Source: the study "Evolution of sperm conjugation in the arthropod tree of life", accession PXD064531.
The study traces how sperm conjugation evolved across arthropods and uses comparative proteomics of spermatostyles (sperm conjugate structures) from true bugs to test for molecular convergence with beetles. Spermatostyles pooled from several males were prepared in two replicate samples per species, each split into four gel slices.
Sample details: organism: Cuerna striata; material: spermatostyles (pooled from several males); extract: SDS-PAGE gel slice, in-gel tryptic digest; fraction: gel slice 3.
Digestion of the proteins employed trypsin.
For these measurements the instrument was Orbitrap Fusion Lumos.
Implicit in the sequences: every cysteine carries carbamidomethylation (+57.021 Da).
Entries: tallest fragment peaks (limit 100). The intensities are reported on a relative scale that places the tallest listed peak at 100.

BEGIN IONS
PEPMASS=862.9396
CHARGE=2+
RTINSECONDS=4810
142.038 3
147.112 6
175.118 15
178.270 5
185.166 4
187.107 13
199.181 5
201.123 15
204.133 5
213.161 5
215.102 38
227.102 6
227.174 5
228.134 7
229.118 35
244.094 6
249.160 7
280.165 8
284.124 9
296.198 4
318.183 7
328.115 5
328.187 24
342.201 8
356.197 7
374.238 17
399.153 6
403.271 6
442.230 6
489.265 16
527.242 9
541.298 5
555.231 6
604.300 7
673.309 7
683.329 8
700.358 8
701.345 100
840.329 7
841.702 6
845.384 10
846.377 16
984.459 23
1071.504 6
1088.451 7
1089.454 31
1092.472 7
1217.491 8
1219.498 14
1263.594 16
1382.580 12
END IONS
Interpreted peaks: y1 (147.112); int(VL-CO) (185.166); a2 (187.107); int(LS) (201.123); int(VL) (213.161); b2 (215.102); int(GGL) (228.134); int(DAG) (244.094); int(PAD) (284.124); int(DPN(+0.98)) (328.115); b3 (328.187); y4 (374.238); int(ADPN(+0.98)) (399.153); y5 (489.265); y11-H2O^2 (527.242); b6 (541.298); y6 (604.300); y7-H2O (683.329); y7 (701.345); y10 (984.459); y11 (1071.504)
Best hit: DVLVGGLSPADPN(+0.98)DAGVK [98%]
Modifications: deamidation on N13
Elemental formula: C74H121N19O28
Precursor mass error: +1.0 ppm
Bond coverage: 10 of 17